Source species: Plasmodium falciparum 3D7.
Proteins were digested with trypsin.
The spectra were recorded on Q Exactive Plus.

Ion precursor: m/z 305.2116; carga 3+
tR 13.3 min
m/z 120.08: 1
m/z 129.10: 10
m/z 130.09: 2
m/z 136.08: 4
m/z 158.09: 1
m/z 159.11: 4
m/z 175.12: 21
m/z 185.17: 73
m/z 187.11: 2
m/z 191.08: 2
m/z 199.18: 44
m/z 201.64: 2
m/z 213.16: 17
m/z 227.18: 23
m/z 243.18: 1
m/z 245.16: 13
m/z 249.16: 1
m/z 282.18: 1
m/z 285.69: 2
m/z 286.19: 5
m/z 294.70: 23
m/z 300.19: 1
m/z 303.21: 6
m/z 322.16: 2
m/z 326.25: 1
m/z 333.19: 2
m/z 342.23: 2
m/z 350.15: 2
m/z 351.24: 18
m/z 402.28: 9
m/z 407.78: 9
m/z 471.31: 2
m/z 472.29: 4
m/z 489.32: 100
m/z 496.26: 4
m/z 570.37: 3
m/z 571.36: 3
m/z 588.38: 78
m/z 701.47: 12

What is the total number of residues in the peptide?
8 residues long.

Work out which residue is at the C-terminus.
Arginine, R.

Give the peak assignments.
175.12 y1, 303.21 y2, 402.28 y3, 201.64 y3++, 489.32 y4, 245.16 y4++, 588.38 y5, 294.70 y5++, 701.47 y6, 351.24 y6++, 407.78 y7++, 213.16 b2, 326.25 b3, 158.09 y1-NH3, 286.19 y2-NH3, 471.31 y4-H2O, 472.29 y4-NH3, 570.37 y5-H2O, 571.36 y5-NH3, 285.69 y5-H2O++, 342.23 y6-H2O++, 185.17 a2, 159.11 internal-VS-CO, 187.11 internal-VS, 199.18 internal-LL-CO, 227.18 internal-LL, 282.18 internal-LVS-H2O, 300.19 internal-LVS

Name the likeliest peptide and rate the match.
VLLVSVKR
Posterior probability: 99%

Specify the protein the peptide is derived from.
DNA/RNA-binding protein ALBA4 (ALBA4, A0A5K1K8Y8), residues 24 to 31.